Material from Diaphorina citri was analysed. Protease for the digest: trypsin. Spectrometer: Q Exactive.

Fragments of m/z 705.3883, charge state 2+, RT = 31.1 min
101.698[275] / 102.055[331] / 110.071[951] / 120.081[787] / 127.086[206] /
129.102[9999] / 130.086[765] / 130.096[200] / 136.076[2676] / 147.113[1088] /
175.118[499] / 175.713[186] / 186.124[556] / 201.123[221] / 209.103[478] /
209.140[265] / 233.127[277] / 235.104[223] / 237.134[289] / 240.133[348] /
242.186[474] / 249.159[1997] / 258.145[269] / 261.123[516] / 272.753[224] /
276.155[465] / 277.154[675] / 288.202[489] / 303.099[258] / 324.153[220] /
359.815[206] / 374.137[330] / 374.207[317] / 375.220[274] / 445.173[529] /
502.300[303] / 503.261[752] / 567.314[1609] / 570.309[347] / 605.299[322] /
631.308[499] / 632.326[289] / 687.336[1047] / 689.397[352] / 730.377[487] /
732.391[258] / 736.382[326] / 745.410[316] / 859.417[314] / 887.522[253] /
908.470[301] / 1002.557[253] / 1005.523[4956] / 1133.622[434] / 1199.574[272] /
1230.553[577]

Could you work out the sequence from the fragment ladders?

Precursor m/z = 705.3883, charge = 2+, neutral mass = 1408.762 Da.

y ladder as read from the C-terminus, with water plus a proton (19.018) as the base:
y1 147.113: +128.095 = K
y2 276.155: +129.042 = E
y3 375.220: +99.065 = V
y5 632.326: +257.106 = a gap that may be A + W, or E + Q (this step gives no order)
y6 745.410: +113.084 = L/I
y7 908.470: +163.060 = Y
y8 1005.523: +97.053 = P
y9 1133.622: +128.099 = K
From the final y ion to the whole peptide (MH+): 276.15 = a gap that may be L/I + Y (this step gives no order)

b ions read from the N-terminal end; the starting point is a proton (1.007):
b2 277.154: +276.147 = a gap that may be L/I + Y (this step gives no order)
b4 502.300: +225.146 = a gap that may be K + P (this step gives no order)

Putting the steps together: (276.147 Da)KPYL(257.106 Da)VEK. This is not a full sequence. Each L may be isoleucine.

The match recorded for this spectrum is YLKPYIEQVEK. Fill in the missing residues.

The gap of 276.147 is YL, calculated 276.147.
The gap of 257.106 is EQ, calculated 257.101.
Calculated mass 1408.760 Da; observed 1408.762 Da.

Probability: 99%
Marked peaks: immonium E 102.055, y(1)-H2O 129.102, y(1)-NH3 130.086, immonium Y 136.076, y(1) 147.113, internal PY-CO 233.127, internal LK 242.186, a(2) 249.159, y(2)-H2O 258.145, internal PY 261.123, y(2) 276.155, b(2) 277.154, internal PYI 374.207, y(3) 375.220, b(4) 502.300, y(8)^2 503.261, y(9)^2 567.314, internal PYIEQ 631.308, y(5) 632.326, internal PYIEQV 730.377, y(6) 745.410, y(7) 908.470, y(8) 1005.523, y(9) 1133.622